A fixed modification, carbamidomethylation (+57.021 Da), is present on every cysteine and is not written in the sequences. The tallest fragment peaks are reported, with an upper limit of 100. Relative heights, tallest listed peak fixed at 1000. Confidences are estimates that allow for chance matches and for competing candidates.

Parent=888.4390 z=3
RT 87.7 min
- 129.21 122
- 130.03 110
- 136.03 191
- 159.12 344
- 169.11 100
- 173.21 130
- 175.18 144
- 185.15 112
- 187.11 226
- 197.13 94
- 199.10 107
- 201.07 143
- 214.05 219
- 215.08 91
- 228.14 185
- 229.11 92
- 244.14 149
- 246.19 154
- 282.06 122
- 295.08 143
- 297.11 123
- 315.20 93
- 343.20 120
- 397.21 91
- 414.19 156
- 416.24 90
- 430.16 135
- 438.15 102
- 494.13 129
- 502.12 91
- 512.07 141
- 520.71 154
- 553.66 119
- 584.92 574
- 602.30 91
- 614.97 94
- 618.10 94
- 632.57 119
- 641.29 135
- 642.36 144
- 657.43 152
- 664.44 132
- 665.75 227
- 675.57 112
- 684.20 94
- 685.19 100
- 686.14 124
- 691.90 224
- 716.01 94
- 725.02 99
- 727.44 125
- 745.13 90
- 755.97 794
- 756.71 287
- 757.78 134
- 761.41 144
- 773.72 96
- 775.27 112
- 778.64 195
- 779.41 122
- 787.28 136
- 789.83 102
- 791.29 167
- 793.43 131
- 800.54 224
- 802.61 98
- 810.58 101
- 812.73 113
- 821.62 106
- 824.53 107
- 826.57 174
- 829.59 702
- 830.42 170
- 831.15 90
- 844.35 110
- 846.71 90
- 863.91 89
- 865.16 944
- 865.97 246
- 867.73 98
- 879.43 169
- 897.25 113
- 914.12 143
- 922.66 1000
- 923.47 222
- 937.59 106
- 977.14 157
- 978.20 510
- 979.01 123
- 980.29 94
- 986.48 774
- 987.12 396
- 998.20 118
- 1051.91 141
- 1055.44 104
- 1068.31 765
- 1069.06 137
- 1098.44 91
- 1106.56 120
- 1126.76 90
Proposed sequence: VSLNDYQDAFGAVDEPERQLGLAR
Estimated confidence: 99%
Molecular formula: C115H179N33O40 | Calculated monoisotopic mass: 2662.2987 Da | Protein match: DNA recombination protein RmuC homolog (rmuC, A0ABU5LL46) | Residues: 283-306
Fragment assignments: 136.03 = imm Y, 159.12 = a2, 169.11 = b2-H2O, 175.18 = y1, 187.11 = b2, 246.19 = y2, 397.21 = b4-NH3, 414.19 = b4, 416.24 = y4, 584.92 = y10++, 641.29 = b12++, 657.43 = y6, 691.90 = y12++, 727.44 = y13++, 755.97 = y14++, 829.59 = y15++, 865.16 = y16++, 922.66 = y17++, 986.48 = y18++, 1068.31 = y19++ or b19++

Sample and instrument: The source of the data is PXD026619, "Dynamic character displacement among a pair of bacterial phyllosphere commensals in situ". The study's record names Rhizobium sp. Leaf68 and Sphingomonas sp. Leaf257. Digest: trypsin. How were the spectra acquired? On Orbitrap Fusion, using HCD. Fragment masses are of low resolution, good to about 0.5 m/z.